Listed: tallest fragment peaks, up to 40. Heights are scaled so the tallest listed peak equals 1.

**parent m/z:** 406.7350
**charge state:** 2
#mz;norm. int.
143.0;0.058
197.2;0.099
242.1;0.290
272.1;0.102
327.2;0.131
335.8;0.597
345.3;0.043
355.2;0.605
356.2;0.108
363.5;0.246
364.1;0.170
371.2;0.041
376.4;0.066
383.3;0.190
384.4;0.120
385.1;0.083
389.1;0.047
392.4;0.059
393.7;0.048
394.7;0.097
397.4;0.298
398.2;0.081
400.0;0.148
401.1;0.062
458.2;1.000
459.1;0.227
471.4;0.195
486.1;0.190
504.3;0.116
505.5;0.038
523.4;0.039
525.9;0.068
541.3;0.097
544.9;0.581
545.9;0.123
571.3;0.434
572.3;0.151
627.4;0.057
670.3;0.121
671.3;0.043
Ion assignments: 272.1 y2 +PR; 458.2 y4 +GE; 571.3 y5 +L; 670.3 y6 +V; 335.8 y6++; 371.2 y7++ +A; 143.0 b2 +AA; 242.1 b3 +V; 355.2 b4 +L; 541.3 b6 +GE; 356.2 b4 isotope; 459.1 y4 isotope; 572.3 y5 isotope; 671.3 y6 isotope
Leading candidate: AAVLGEPR (0.99)
Modified residues: none | Error: +0.3 ppm | Intensity explained: 53% | Bond coverage: 5 of 7 | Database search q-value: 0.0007 | Precursor neutral mass: 811.455 Da | Order not fixed by the main ion series: G5-E6, P7-R8

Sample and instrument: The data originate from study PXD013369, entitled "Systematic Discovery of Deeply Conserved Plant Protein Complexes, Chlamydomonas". The sample is from Chlamydomonas reinhardtii. Recorded for this sample: run type: fraction series; strain: UTEX 2337 (cell wall-less); material: whole cells; extract: nuclear extract (CelLytic PN kit); method: size exclusion fractionation (BioSep-SEC-s4000), Orbitrap Fusion; fraction: 14. The digestion used trypsin. Fragment masses are of low resolution, good to about 0.5 m/z.